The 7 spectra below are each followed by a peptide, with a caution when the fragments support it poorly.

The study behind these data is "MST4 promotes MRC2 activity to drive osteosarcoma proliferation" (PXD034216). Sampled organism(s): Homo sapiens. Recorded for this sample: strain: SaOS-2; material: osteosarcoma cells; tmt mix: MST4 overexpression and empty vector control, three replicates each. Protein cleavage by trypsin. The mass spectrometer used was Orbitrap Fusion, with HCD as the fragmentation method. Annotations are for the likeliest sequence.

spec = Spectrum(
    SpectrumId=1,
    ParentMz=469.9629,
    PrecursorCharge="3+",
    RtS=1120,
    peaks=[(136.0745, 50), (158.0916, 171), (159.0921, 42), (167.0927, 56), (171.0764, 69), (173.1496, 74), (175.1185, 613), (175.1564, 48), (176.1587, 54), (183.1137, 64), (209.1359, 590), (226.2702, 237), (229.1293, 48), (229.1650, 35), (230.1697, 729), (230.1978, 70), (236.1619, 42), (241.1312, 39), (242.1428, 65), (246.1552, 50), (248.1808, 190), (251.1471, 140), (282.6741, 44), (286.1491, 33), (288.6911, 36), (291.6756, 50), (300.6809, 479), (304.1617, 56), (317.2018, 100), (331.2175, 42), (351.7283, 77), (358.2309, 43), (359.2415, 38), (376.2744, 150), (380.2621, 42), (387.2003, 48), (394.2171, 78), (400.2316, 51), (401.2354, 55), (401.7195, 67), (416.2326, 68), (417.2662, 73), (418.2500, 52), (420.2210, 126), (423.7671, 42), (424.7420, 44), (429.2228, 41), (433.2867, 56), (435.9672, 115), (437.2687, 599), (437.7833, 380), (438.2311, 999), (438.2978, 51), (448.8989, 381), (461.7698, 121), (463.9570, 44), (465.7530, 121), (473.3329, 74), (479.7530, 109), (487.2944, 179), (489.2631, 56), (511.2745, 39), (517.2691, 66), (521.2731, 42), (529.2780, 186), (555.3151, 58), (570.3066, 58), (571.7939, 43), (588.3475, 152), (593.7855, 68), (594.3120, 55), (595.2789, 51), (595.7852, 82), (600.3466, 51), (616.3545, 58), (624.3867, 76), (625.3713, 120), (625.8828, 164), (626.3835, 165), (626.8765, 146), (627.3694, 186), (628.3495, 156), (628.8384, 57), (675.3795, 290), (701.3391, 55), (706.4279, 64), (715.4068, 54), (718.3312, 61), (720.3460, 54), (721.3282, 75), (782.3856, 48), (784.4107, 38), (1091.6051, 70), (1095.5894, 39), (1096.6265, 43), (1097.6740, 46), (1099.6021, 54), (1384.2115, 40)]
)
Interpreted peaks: none
Proposed peptides: unknown

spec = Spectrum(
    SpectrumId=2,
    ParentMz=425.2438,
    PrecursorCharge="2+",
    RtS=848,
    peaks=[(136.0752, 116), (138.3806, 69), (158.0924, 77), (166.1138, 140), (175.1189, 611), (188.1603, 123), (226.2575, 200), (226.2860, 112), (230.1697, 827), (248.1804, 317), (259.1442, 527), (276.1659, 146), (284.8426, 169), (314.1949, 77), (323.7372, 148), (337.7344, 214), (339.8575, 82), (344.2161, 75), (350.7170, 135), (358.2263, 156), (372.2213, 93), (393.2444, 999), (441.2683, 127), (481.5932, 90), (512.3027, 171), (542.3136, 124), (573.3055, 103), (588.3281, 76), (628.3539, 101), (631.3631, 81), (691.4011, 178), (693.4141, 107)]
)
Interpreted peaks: none
Proposed peptides: no peptide assigned

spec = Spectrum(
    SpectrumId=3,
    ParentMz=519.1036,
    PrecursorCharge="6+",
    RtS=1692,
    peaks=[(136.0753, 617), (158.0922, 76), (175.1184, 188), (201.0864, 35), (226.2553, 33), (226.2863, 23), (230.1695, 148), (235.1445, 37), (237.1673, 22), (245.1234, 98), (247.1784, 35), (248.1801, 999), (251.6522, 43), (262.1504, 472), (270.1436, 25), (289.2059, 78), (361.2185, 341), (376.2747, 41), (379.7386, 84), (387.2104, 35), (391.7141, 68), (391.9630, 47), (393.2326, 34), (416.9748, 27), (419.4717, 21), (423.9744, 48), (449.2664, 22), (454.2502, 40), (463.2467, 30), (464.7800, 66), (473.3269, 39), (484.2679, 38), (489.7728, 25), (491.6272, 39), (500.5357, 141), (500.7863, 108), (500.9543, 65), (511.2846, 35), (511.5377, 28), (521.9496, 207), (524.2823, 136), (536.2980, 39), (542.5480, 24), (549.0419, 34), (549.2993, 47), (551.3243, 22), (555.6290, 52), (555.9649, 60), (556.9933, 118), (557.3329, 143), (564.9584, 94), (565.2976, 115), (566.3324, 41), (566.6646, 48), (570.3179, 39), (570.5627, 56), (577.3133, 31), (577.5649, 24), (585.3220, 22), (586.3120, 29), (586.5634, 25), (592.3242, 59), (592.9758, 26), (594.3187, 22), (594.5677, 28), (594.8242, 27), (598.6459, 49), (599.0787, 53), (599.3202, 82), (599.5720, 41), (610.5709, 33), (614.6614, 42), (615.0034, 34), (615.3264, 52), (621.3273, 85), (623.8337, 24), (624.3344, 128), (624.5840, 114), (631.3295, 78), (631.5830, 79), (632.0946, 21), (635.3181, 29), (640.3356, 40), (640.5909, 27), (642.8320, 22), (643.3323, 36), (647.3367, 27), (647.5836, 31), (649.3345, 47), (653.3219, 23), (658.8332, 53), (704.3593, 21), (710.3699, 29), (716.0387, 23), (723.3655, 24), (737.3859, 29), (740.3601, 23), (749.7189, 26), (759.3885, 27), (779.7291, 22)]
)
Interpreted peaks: none
Proposed peptides: unknown

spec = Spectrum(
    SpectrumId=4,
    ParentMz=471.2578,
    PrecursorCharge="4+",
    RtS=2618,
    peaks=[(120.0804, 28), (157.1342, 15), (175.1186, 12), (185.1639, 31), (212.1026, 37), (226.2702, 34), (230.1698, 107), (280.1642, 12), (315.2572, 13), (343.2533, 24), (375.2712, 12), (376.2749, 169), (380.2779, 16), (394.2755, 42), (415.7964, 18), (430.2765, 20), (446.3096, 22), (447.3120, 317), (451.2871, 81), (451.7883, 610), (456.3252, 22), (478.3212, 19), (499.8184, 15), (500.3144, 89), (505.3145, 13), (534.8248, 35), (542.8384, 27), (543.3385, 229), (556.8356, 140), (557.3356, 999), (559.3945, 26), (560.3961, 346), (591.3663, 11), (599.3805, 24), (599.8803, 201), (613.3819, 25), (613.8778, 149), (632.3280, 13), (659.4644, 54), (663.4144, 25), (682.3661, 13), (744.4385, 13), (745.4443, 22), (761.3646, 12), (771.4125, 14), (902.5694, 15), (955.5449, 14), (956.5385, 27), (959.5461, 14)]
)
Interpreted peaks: none
Proposed peptides: not identified

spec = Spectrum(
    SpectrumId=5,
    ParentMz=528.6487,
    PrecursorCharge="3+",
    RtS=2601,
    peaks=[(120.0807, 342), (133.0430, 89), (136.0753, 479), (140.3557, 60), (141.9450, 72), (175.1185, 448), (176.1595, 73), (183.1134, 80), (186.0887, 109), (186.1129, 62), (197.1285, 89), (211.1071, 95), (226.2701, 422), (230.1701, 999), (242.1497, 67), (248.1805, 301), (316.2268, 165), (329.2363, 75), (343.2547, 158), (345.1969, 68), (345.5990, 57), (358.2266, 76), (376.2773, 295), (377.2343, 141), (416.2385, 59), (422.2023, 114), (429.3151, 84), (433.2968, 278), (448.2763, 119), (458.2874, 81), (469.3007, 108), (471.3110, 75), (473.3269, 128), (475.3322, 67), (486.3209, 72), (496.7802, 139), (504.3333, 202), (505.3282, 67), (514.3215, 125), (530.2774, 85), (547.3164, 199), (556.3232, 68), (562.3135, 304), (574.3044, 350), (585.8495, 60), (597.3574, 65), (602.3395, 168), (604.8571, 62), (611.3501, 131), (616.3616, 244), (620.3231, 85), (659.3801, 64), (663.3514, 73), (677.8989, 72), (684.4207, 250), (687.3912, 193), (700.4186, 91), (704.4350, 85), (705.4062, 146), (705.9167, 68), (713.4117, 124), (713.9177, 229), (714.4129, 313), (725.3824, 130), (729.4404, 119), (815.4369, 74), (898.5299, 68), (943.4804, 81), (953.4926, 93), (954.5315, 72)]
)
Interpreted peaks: 175.1185 = y1 +R | 316.2268 = y3²⁺ +K[TMT6plex]V | 377.2343 = b1 +[TMT6plex]-F | 448.2763 = b2 +A | 562.3135 = b3 +N | 725.3824 = b4 +Y | 953.4926 = b6 +ID | 705.4062 = b8²⁺ +K[TMT6plex]V | 729.4404 = y4-NH3 | 120.0807 = Imm-F | 136.0753 = Imm-Y | 230.1701 = whole tag
Proposed peptides:
* [TMT6plex]-FANYIDK[TMT6plex]VR [weak, 55%]

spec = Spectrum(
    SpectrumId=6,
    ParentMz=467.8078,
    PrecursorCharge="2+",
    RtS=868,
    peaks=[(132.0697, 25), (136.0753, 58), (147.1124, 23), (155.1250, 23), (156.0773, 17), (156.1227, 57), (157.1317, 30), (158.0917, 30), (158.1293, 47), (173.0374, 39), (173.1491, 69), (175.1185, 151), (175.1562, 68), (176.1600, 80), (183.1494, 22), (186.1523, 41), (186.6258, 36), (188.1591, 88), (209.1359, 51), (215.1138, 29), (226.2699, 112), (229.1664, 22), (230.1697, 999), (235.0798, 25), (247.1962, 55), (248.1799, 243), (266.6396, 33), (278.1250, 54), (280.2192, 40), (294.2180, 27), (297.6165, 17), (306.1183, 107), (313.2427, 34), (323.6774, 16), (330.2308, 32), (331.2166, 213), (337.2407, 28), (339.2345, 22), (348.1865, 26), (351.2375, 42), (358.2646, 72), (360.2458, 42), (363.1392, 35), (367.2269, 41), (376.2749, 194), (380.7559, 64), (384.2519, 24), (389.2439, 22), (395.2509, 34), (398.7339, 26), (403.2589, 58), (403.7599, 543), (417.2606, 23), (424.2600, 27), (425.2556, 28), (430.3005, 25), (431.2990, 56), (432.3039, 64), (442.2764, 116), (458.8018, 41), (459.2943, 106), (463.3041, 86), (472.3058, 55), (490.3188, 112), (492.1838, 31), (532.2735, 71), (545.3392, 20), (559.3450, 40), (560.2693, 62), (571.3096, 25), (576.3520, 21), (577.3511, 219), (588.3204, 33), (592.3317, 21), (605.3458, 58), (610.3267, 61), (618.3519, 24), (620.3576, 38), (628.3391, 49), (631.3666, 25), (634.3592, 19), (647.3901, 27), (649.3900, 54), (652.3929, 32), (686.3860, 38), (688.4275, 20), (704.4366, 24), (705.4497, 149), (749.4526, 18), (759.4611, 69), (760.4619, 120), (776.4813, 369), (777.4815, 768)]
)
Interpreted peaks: none
Proposed peptides: not identified

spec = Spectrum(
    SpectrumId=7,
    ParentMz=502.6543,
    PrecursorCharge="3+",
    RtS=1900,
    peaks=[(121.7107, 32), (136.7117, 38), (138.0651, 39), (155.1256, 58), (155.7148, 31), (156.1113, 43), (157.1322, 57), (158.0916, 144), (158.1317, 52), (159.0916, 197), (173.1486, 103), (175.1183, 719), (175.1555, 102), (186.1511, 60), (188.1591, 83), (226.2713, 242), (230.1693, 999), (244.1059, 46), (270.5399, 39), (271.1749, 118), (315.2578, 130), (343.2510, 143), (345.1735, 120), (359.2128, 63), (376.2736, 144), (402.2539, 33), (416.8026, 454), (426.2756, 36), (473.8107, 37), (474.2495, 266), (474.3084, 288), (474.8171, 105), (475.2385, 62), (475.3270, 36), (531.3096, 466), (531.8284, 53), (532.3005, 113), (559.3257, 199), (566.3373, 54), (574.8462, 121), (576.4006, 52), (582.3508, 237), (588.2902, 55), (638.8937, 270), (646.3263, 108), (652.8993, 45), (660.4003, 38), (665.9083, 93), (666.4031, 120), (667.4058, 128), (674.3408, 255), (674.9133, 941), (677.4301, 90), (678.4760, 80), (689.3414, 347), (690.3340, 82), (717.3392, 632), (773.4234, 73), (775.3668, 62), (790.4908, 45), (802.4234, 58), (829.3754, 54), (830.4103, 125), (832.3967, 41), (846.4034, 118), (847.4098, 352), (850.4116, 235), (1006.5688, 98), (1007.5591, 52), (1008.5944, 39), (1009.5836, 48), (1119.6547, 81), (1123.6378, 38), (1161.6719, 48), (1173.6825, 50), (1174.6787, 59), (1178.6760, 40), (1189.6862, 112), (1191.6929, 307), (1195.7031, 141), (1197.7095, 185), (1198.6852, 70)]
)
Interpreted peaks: 376.2736 = y1 +K[TMT6plex] | 416.8026 = y3²⁺ +VK[TMT6plex] | 531.8284 = y5²⁺ +DD | 582.3508 = y6²⁺ +T | 343.2510 = b1 +[TMT6plex]-L | 559.3257 = b3 +TD | 773.4234 = b5 +DV | 315.2578 = a1 | 230.1693 = whole tag
Proposed peptides:
* [TMT6plex]-LTDDVK[TMT6plex]K[TMT6plex] [strong, 90%]
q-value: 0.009; Organism: Homo sapiens